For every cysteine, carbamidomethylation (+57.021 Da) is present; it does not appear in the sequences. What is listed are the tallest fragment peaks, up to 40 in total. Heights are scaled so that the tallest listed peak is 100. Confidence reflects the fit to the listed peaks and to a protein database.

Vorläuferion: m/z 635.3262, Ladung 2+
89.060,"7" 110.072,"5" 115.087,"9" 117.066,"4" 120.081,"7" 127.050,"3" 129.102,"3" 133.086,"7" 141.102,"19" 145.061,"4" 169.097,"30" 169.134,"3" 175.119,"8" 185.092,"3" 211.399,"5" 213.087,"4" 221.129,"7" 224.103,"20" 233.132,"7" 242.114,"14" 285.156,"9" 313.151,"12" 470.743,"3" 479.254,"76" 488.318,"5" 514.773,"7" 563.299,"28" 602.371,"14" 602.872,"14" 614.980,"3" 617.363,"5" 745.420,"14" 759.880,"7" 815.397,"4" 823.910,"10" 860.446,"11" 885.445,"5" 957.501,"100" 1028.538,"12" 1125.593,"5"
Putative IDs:
- GSPAPDQETLVR [firm, 99%]
Calculated mass: 1268.6361 Da
Precursor mass error: +1.4 ppm
Intensity explained: 77%
Backbone bonds with an ion: 8 of 11
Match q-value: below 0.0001
Residues whose order the peaks leave open: G1-S2, T9-V11
Fragment ions:
ion	m/z
y1+	175.12
y4+	488.32
y5+	617.36
y6+	745.42
y7+	860.45
y8+	957.50
y8++	479.25
y9+	1028.54
y9++	514.77
y10+	1125.59
y10++	563.30
b2+	145.06
b3+	242.11
b4+	313.15
y8-NH3++	470.74
b2-H2O+	127.05
b3-H2O+	224.10
a2+	117.07
a4+	285.16
internal PA-CO	141.10
internal PA	169.10
internal SP	185.09
internal PD	213.09

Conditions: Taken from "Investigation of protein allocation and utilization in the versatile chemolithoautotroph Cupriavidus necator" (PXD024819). Source species: Cupriavidus necator H16. Recorded for this sample: strain: H16 (DSM 428); genome: GCA_000009285.2; material: whole cells; setting: chemostat steady state; medium: minimal medium, ammonium limitation (fructose carbon source); dilution rate: 0.25 per hour. The peptides result from digestion with trypsin. The measurements used Q Exactive HF as the mass spectrometer and HCD for fragmentation.